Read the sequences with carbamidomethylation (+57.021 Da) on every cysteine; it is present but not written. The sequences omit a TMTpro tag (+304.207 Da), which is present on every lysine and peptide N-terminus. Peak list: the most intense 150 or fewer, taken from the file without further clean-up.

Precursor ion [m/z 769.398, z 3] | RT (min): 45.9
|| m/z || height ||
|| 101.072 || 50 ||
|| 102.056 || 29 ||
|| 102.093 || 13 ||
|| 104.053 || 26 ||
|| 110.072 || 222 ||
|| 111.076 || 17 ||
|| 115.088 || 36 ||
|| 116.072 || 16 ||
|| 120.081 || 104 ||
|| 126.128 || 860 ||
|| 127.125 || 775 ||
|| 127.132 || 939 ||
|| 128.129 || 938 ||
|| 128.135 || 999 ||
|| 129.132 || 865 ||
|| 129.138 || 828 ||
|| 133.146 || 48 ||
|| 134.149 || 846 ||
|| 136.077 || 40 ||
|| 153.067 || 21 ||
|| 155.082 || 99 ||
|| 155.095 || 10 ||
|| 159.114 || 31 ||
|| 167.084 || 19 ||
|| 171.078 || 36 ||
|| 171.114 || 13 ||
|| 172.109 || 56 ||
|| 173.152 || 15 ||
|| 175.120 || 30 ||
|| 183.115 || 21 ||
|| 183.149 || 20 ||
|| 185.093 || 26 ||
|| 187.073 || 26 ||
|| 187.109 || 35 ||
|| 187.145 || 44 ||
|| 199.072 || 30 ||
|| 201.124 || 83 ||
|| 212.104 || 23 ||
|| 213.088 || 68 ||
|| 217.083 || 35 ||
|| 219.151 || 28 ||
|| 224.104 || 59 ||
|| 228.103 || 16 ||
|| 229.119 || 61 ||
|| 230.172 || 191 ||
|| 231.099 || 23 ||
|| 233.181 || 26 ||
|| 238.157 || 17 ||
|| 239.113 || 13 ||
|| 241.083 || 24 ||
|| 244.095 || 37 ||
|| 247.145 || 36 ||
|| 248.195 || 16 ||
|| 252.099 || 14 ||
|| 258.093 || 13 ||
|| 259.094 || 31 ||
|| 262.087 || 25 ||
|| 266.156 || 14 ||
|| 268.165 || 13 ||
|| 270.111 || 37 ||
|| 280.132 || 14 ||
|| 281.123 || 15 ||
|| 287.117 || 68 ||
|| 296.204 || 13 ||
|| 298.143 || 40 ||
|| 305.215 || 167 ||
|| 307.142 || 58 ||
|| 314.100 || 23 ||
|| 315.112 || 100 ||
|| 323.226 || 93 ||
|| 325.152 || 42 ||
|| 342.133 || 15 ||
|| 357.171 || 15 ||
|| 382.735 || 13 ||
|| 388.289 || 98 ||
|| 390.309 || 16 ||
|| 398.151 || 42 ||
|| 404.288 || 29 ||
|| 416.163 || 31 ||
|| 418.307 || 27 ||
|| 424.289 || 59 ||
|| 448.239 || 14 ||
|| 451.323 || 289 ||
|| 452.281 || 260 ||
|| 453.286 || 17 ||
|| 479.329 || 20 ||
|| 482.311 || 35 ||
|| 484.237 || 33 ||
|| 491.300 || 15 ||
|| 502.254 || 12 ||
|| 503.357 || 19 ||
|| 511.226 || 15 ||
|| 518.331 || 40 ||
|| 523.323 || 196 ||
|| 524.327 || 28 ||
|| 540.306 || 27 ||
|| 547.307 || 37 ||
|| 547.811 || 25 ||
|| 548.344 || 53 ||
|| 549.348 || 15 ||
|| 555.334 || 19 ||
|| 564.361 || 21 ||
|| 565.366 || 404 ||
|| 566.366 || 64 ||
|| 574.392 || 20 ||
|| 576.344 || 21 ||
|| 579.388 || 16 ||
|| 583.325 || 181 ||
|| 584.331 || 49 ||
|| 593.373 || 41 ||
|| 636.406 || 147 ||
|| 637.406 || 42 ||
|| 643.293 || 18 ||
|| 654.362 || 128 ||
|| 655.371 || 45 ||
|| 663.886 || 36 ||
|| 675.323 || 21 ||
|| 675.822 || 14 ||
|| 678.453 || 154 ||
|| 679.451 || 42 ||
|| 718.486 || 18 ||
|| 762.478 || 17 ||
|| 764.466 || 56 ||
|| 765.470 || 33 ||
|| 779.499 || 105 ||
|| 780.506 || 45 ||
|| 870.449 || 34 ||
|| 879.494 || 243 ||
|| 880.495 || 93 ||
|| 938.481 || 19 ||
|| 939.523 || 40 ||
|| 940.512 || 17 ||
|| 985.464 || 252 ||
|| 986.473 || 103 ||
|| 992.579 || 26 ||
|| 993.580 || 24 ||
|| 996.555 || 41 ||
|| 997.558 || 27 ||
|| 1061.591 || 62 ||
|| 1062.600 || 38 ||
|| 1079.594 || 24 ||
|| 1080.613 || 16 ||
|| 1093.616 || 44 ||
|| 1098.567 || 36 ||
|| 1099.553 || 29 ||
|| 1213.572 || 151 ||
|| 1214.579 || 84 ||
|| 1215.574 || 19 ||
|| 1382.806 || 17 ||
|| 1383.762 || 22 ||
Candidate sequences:
1) FMADTDLDPGCTLNK [firm]
Modified residues: only the fixed ones; Formula: C87[13C]14H162N20[15N]4O32S2; Backbone bonds with an ion: 13 of 14; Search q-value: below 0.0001; Protein: Threonine--tRNA ligase 1, cytoplasmic (Tars1, Q9D0R2); Precursor neutral mass: 2305.172 Da
What each peak is: {"128.135": "reporter ion", "127.132": "reporter ion", "128.129": "reporter ion", "129.132": "reporter ion", "126.128": "reporter ion", "134.149": "reporter ion", "129.138": "reporter ion", "127.125": "reporter ion", "565.366": "y2", "451.323": "y1", "452.281": "b1", "985.464": "b6", "583.325": "b2", "305.215": "cleaved tag", "678.453": "y3", "1213.572": "b8", "654.362": "b3", "779.499": "y4", "120.081": "immonium F", "986.473": "b6 iso1", "315.112": "int(PGC)", "1214.579": "b8 iso1", "566.366": "y2 iso1", "424.289": "a1", "548.344": "y2-17", "584.331": "b2 iso1", "133.146": "reporter ion", "655.371": "b3 iso1", "780.506": "y4 iso1", "1093.616": "y7", "679.451": "y3 iso1", "996.555": "y6", "939.523": "y5", "270.111": "int(DPG)", "547.307": "y7(2+)", "1098.567": "b7", "870.449": "b5", "416.163": "int(PGCT)", "997.558": "y6 iso1", "104.053": "immonium M", "547.811": "y7(2+) iso1", "555.334": "a2", "1215.574": "b8 iso2", "643.293": "int(PGCTLN)", "453.286": "b1 iso1", "762.478": "y4-17", "549.348": "y2-17 iso1"}

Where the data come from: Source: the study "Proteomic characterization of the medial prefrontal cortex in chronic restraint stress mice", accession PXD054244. This sample is of Mus musculus origin. Sample details: material: medial prefrontal cortex. The protein sample was treated with trypsin for digestion. Spectra from Orbitrap Fusion Lumos.